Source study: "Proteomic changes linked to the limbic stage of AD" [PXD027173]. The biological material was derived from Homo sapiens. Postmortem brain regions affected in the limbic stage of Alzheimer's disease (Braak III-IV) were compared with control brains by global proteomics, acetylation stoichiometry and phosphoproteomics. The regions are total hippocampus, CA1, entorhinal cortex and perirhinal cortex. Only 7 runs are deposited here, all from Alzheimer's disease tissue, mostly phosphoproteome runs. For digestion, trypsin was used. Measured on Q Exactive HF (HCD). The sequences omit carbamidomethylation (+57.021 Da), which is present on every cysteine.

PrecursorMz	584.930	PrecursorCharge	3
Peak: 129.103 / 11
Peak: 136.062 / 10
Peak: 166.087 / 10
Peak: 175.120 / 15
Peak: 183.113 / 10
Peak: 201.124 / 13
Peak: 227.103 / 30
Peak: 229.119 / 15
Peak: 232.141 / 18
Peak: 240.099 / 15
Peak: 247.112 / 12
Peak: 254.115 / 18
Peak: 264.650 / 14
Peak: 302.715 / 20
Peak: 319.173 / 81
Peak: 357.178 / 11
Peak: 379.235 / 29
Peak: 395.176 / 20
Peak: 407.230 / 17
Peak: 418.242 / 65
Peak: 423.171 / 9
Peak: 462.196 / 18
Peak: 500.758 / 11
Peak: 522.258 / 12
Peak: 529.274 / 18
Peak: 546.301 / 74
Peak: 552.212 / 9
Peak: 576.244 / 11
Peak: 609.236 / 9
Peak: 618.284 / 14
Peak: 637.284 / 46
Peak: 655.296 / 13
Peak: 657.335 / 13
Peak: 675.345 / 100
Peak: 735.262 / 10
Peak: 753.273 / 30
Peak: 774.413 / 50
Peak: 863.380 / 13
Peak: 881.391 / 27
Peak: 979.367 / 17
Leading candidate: ELS(ph)LDDPEVEQVSGR
Posterior probability: 99%
Calculated mass: 1751.7615 Da
Intensity explained: 67%
From protein: Alanyl-tRNA editing protein Aarsd1 (AARSD1, Q9BTE6)
Position in protein: 172-186
Organism: Homo sapiens
Precursor neutral mass: 1751.768 Da
Order not fixed by the main ion series: E1-D6, P7-E8
Assignments:
y1	175.120
internal LD-CO	201.124
internal PE	227.103
internal LD	229.119
y2	232.141
y5-H2O++	264.650
y3	319.173
internal VEQ	357.178
y4	418.242
y9++	500.758
y5-NH3	529.274
y5	546.301
b6-H3PO4	655.296
y6-H2O	657.335
y6	675.345
b6-H2O	735.262
b6	753.273
y7	774.413
b8-H3PO4	881.391
b8	979.367